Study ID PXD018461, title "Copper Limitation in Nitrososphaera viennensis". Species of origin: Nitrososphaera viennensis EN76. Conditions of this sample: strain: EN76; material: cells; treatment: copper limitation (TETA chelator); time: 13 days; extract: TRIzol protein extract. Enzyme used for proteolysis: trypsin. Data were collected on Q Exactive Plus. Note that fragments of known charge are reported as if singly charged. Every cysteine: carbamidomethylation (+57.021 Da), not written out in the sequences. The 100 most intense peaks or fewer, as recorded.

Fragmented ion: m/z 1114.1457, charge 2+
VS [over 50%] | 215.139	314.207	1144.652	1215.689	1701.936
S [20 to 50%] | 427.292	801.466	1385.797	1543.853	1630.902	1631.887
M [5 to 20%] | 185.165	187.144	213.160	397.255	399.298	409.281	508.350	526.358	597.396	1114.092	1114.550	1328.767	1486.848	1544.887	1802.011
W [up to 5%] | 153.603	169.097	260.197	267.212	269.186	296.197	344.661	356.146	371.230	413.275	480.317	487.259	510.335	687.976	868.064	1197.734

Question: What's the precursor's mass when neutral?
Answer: 2226.277 Da [(m/z − 1.00728) × 2].

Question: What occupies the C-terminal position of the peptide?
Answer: Lysine (K)

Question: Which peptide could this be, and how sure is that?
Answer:
  TLVLVASGTGLAPFVGYALHLK - confident, 99%

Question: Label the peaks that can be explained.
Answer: 169.097 (internal AP), 185.165 (internal LV-28), 187.144 (a2), 213.160 (internal LV), 215.139 (b2), 260.197 (y2), 296.197 (b3-18), 314.207 (b3), 371.230 (internal LVAS), 397.255 (y3), 399.298 (a4), 409.281 (b4-18), 427.292 (b4), 508.350 (b5-18), 510.335 (y4), 526.358 (b5), 597.396 (b6), 801.466 (y7), 1144.652 (y10), 1215.689 (y11), 1328.767 (y12), 1385.797 (y13), 1486.848 (y14), 1543.853 (y15), 1630.902 (y16), 1701.936 (y17)

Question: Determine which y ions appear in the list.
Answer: y2, y3, y4, y7, y10, y11, y12, y13, y14, y15, y16 and y17.

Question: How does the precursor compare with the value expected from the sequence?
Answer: Expected m/z 1114.1461; deviation -0.3 ppm.

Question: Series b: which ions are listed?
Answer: b2, b3, b4, b5 and b6.